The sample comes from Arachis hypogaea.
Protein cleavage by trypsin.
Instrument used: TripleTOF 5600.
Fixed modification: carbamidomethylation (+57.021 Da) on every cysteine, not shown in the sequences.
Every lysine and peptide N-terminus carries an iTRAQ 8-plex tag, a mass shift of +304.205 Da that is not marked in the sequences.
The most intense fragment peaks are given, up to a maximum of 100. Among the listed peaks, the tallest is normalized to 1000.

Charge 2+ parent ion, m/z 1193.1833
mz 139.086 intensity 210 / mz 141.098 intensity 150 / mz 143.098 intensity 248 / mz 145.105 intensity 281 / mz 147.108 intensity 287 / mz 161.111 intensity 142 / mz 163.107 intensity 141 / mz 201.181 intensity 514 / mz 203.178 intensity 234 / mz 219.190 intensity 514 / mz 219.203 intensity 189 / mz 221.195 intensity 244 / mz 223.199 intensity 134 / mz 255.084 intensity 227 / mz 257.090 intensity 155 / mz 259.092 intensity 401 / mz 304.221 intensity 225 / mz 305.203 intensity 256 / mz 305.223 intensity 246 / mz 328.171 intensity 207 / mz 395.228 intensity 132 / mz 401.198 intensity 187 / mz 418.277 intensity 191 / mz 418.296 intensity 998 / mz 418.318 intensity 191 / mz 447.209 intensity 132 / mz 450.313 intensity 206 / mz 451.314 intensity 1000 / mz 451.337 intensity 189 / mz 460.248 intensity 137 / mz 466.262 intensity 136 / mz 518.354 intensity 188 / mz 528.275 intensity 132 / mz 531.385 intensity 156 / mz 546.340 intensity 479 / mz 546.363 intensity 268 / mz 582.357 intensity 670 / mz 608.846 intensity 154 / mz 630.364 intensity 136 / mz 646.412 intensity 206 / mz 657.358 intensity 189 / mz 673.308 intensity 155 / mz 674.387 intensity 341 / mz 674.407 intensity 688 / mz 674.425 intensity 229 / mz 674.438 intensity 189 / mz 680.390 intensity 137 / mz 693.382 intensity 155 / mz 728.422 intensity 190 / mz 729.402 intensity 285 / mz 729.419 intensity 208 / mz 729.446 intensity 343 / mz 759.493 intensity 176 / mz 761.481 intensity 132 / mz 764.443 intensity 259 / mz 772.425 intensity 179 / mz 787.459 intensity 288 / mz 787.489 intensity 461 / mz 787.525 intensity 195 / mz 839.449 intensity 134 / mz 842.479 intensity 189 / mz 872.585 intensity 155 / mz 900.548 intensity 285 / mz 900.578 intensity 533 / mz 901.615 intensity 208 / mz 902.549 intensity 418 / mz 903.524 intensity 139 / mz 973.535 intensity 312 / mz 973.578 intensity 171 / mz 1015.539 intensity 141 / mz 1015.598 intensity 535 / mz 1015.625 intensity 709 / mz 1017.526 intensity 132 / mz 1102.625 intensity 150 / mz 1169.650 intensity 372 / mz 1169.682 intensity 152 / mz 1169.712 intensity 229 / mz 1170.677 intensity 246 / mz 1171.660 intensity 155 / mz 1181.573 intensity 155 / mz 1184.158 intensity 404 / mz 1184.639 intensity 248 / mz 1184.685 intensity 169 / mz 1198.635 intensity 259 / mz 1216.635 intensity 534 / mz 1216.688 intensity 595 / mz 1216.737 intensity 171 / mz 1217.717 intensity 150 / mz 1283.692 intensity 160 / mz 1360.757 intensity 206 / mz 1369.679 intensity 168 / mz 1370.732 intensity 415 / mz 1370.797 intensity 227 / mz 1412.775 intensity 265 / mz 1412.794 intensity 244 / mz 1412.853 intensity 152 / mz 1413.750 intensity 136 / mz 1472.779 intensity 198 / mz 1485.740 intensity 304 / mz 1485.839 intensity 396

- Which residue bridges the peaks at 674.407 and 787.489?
  The step is 113.082; leucine or isoleucine (L/I) has residue mass 113.084 and matches it.

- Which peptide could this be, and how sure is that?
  {"LQQLIDSNPVMLFMK": 0.99}

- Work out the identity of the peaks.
  b1+ at 418.296 | y1+ at 451.314 | a2+ at 518.354 | b2+ at 546.363 | y2+ at 582.357 | a3+ at 646.412 | b3+ at 674.407 | y3+ at 729.419 | a4+ at 759.493 | b4+ at 787.489 | b5+ at 900.578 | y5+ at 973.535 | b6+ at 1015.598 | b7+ at 1102.625 | y7+ at 1169.682 | precursor-H2O++ at 1184.158 | precursor-NH3++ at 1184.685 | b8+ at 1216.688 | y8+ at 1283.692 | y9+ at 1370.732 | b10+ at 1412.794 | y10+ at 1485.740

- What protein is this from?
  Thioredoxin domain-containing protein (Ahy_B03g063225, A0A444ZWJ4), residues 161 to 175 (not unique: other genes encoding it, 1).

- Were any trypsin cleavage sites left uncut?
  No, none.